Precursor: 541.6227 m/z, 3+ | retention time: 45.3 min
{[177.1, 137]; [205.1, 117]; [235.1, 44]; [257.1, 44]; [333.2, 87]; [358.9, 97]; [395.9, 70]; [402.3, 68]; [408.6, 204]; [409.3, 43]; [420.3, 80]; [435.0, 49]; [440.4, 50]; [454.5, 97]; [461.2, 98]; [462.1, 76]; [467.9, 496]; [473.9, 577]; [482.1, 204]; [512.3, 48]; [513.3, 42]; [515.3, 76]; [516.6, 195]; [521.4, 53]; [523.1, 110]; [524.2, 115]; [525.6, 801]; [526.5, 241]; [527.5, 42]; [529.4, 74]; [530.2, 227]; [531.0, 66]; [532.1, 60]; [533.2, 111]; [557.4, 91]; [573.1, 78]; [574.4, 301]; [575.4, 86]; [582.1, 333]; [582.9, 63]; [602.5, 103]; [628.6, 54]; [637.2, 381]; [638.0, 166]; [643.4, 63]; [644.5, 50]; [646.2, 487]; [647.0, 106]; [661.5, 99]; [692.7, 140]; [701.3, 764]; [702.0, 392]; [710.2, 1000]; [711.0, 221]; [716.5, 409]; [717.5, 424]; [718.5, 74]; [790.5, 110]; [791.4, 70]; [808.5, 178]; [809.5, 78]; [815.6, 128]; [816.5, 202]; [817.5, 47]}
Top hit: GFQQISFVNS[-18.0106]IATTK (low, 60%); alternatively GFQQISFVNSIAT[-18.0106]TK (very low, 15%); alternatively GFQQISFVNSIATT[-18.0106]K (very low, 15%)
From protein: DNA topoisomerase 2-beta (TOP2B, Q02880)
Taxon: Homo sapiens
Assignments under the best match: 420.3 (y(4)), 716.5 (y(7)), 358.9 (y(7)++), 815.6 (y(8)), 408.6 (y(8)++), 482.1 (y(9)++), 525.6 (y(10)++), 582.1 (y(11)++), 646.2 (y(12)++), 710.2 (y(13)++), 205.1 (b(2)), 333.2 (b(3)), 461.2 (b(4)), 574.4 (b(5)), 661.5 (b(6)), 808.5 (b(7)), 454.5 (b(8)++), 402.3 (y(4)-H2O), 515.3 (y(5)-H2O), 557.4 (b(5)-NH3), 643.4 (b(6)-H2O), 790.5 (b(7)-H2O), 395.9 (b(7)-H2O++), 177.1 (a(2)), 602.5 (b(11)++ or y(6)), 575.4 (b(5) isotope), 809.5 (b(7) isotope)

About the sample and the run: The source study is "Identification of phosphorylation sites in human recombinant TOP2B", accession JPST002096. Sample species: Homo sapiens. Protease for the digest: trypsin. The method of fragmentation was CID. Fragment m/z values are accurate only to about 0.5.